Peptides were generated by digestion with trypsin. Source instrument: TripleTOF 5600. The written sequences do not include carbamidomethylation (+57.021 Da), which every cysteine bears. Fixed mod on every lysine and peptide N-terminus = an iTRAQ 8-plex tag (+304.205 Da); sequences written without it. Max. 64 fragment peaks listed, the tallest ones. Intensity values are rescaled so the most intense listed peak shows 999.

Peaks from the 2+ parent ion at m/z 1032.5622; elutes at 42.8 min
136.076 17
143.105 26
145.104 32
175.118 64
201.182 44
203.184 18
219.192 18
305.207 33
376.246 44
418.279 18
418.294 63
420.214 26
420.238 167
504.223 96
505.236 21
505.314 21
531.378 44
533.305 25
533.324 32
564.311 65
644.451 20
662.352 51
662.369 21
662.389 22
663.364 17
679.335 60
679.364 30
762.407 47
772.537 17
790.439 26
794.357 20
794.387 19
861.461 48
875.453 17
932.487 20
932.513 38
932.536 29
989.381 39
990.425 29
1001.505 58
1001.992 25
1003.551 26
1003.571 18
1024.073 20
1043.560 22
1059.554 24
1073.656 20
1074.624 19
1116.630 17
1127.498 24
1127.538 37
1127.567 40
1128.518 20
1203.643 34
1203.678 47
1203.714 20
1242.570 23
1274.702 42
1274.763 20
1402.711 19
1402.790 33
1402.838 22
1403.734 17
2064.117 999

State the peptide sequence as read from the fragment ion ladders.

A neutral mass of 2063.110 Da follows from the precursor at m/z 1032.5622 with charge 2+.

y series, reading in from the C-terminus, initial value water plus a proton (19.018):
y1 175.118: +156.100 = R
y 762.407: +587.289 = a gap of unknown composition
y 932.513: +170.106 = possibly A + V, or G + L/I (order not shown)
y 1003.551: +71.038 = A
y 1116.630: +113.079 = L/I
y 1203.678: +87.048 = S
y 1274.702: +71.024 = A
From the last y ion to the whole peptide (MH+): 789.42 = a gap of unknown composition

b series, N-terminal residue first, counted from a proton (1.007):
b1 420.238: +419.231 = D with the terminal +304.21
b2 533.324: +113.086 = L/I
b3 662.369: +129.045 = E
b4 790.439: +128.070 = Q
b5 861.461: +71.022 = A
b 1203.643: +342.182 = possibly R + W (order not shown)

Given the precursor mass, the b ion at 1203.643 and the y ion at 932.513 break bonds that are 71.03 apart: A
Given the precursor mass, the b ion at 1203.643 and the y ion at 762.407 break bonds that are 99.07 apart: V

Result: DLEQASLAAV{587.289}R, incomplete where a mass is shown. L is written for L/I.

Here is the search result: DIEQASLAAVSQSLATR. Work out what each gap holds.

The gap of 587.289 is SQSLAT, calculated 587.291.
Total: 2063.117 Da calculated, 2063.110 Da from the precursor.

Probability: 0.99
Labelled peaks: 175.12 is y(1)+ | 420.24 is b(1)+ | 533.32 is b(2)+ | 662.37 is b(3)+ | 762.41 is y(7)+ | 790.44 is b(4)+ | 861.46 is b(5)+ | 932.51 is y(9)+ | 1003.55 is y(10)+ | 1043.56 is b(7)-H2O+ | 1116.63 is y(11)+ | 1203.64 is b(9)+ | 1203.68 is y(12)+ | 1274.70 is y(13)+ | 1402.79 is y(14)+ | 2064.12 is precursor+